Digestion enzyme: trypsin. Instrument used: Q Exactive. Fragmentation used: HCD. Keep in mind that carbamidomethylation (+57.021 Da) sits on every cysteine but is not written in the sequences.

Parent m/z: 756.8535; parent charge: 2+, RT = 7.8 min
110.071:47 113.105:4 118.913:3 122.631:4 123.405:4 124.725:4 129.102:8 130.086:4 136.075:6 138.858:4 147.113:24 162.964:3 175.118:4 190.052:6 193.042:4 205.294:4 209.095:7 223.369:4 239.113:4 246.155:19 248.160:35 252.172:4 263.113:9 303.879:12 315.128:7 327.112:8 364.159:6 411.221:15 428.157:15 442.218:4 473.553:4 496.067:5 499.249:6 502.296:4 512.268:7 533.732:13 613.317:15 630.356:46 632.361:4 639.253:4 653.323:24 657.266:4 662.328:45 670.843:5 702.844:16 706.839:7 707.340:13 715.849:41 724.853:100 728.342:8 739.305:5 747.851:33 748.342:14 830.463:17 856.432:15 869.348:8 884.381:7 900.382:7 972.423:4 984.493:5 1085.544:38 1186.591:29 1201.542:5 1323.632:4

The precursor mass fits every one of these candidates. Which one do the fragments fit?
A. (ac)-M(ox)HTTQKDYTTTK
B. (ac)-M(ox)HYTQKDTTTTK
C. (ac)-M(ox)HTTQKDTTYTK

Candidate C.

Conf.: almost certain
Peak assignments: y1 = 147.113, y2 = 248.160, y3 = 411.221, y4 = 512.268, y5 = 613.317, y6 = 728.342, y7 = 856.432, y8 = 984.493, y9 = 1085.544, y10 = 1186.591, y11 = 1323.632, y11²⁺ = 662.328, b1 = 190.052, b2 = 327.112, b3 = 428.157, b5 = 657.266, b7 = 900.382, y1-H2O = 129.102, y1-NH3 = 130.086, y11-H2O²⁺ = 653.323, b2-CH4SO = 263.113, b3-CH4SO = 364.159, b5-H2O = 639.253, b10-CH4SO = 1201.542, prec-CH4SO²⁺ = 724.853, prec-H2O²⁺ = 747.851, prec-NH3²⁺ = 748.342, internal HT = 239.113, imm H = 110.071, imm Y = 136.075